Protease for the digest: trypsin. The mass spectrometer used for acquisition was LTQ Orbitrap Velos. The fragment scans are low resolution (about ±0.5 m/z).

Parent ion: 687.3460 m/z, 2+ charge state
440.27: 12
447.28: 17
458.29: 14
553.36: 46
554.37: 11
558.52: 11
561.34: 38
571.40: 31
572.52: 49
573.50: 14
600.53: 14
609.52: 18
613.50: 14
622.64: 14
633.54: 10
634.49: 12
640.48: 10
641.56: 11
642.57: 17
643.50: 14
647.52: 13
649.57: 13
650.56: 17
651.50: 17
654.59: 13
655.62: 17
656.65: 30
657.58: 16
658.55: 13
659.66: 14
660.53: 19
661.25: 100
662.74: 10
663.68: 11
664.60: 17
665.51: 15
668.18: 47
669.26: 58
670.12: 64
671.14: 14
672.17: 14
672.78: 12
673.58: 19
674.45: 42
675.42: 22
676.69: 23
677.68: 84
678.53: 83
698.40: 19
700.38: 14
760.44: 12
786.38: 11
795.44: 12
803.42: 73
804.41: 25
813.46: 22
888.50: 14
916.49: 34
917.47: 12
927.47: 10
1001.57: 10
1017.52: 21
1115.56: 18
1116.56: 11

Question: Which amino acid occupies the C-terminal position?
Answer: Lysine (K)

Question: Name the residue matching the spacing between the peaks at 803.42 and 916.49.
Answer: Gap of 113.07 observed, consistent with residue mass 113.08 for leucine or isoleucine (L/I).

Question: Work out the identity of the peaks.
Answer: 447.28 [y4], 561.34 [y5 +N], 674.45 [y6 +L], 803.42 [y7 +E], 916.49 [y8 +I], 1017.52 [y9 +T], 609.52 [y11(2+) +EA], 458.29 [b5], 571.40 [b6 +I], 700.38 [b7 +E], 813.46 [b8 +L], 927.47 [b9 +N], 786.38 [y7-17], 440.27 [b5-18], 553.36 [b6-18], 795.44 [b8-18], 554.37 [b6-18 13C], 675.42 [y6 13C], 804.41 [y7 13C], 917.47 [y8 13C]

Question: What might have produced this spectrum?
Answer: GVEATIELNDANK 0.99

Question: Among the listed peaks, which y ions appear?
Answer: y4, y5, y6, y7, y8, y9 and y11.

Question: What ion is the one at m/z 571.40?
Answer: Peak m/z 571.40 -> b6: the first 6 residues (GVEATI), charge 1+.